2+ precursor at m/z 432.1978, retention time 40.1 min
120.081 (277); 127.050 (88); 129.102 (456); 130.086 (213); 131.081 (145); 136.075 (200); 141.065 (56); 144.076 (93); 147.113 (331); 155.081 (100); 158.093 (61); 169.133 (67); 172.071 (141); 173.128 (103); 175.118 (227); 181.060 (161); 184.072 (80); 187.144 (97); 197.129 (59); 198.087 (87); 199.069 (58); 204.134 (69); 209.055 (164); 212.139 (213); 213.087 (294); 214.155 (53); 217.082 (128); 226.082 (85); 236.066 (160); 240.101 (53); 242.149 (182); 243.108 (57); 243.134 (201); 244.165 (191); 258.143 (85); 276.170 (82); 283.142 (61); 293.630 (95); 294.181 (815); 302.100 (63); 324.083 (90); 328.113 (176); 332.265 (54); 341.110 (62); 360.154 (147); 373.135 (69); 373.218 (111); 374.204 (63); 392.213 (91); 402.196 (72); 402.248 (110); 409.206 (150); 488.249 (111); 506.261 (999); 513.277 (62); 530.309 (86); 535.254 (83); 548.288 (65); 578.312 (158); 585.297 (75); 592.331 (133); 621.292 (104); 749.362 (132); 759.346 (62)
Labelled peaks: y1 +K = 147.113, y2 +F = 294.181, y3 +D = 409.206, y4 +P = 506.261, y5 +D = 621.292, b2 +NG = 172.071, b3 +A = 243.108, y1-H2O = 129.102, y1-NH3 = 130.086, y2-H2O = 276.170, y4-H2O = 488.249, b3-NH3 = 226.082, b4-NH3 = 341.110, a2 = 144.076, int DPD = 328.113, int PDF = 360.154, immonium F = 120.081
Leading candidate: NGADPDFK, 0.99
Molecular formula: C37H54N10O14
Error: -1.2 ppm
Intensity explained: 46%
Bond coverage: 6 of 7
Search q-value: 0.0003
Protein match: Protein diaphanous homolog 1 (DIAPH1, O60610)
Residues: 446-453
Protein's organism: Homo sapiens
Order not fixed by the main ion series: N1-G2

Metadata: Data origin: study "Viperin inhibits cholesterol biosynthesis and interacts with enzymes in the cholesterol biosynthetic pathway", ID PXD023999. Origin (species): Homo sapiens. Experimental condition: strain: HEK293T; material: cells; genotype: 3x-FLAG empty vector; treatment: anti-FLAG pull-down; extract: anti-FLAG immunoprecipitation. Peptides were produced with trypsin as the protease. Run on Orbitrap Fusion, fragmented with HCD.